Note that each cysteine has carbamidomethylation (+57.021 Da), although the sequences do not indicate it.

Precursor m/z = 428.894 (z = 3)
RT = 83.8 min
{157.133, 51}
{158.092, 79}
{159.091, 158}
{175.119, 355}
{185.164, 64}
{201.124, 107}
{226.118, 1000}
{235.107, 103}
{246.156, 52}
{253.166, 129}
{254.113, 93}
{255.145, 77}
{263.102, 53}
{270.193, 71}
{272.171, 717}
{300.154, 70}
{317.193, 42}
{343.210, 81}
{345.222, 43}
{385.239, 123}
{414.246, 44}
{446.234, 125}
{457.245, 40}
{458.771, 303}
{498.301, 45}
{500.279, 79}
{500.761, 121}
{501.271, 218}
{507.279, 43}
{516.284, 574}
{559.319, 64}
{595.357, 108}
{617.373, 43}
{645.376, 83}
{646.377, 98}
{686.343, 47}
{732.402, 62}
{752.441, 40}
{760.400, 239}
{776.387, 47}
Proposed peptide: N(-17.03)GVDFLRVEPR (70%)
Observed mass: 1283.660 Da
Interpreted peaks: 175.119 = y1 +R; 272.171 = y2 +P; 500.279 = y4 +VE; 385.239 = y6++ +LR; 458.771 = y7++ +F; 516.284 = y8++ +D; 254.113 = b3 +N(-17.03)GV; 158.092 = y1-NH3; 255.145 = y2-NH3; 752.441 = y6-NH3; 507.279 = y8-H2O++; 226.118 = a3; 235.107 = internal DF-CO; 263.102 = internal DF; 270.193 = internal LR; 498.301 = internal LRVE

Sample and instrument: Organisms in this study: Alteromonas macleodii and Ruegeria pomeroyi DSS-3. Sample conditions: strain: DSS-3; material: cells; medium: acetate. Protein cleavage by trypsin. Analysis was carried out on Orbitrap Fusion.